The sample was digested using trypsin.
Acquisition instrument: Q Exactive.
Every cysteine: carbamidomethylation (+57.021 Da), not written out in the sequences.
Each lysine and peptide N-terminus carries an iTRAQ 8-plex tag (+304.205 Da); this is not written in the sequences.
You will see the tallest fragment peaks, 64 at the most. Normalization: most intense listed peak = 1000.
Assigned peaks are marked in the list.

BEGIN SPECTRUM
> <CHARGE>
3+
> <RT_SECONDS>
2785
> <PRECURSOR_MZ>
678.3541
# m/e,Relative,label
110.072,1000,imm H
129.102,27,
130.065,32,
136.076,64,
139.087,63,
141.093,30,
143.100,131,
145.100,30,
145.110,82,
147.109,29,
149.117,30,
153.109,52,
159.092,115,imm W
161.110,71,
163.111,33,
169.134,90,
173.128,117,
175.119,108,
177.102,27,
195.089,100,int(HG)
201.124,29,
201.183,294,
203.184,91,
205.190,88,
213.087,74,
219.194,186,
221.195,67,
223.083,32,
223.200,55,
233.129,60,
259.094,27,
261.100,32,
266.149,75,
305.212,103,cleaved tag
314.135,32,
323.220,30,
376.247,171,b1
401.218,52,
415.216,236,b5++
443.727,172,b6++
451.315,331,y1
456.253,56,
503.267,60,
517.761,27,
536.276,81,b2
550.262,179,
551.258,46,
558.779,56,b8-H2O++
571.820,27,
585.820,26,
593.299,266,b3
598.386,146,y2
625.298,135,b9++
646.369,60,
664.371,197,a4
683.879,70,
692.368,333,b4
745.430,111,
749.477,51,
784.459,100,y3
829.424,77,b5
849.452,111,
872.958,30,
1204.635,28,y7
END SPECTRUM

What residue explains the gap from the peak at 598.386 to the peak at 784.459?
The interval measures 186.073 and matches tryptophan (W), residue mass 186.079.

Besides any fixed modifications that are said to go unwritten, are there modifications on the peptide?
Negative.

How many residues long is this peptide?
12 residues long.

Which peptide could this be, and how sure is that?
ACGVHGFTDWFK, very strong

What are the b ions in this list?
b1, b2, b3, b4, b5, b6 and b9.

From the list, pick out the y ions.
y1, y2, y3 and y7.

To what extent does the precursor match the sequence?
Calculated m/z 678.3556 implies an error of -2.2 ppm.

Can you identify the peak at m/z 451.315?
m/z 451.315 is labelled y1, which refers to the last residue (K), charge 1+.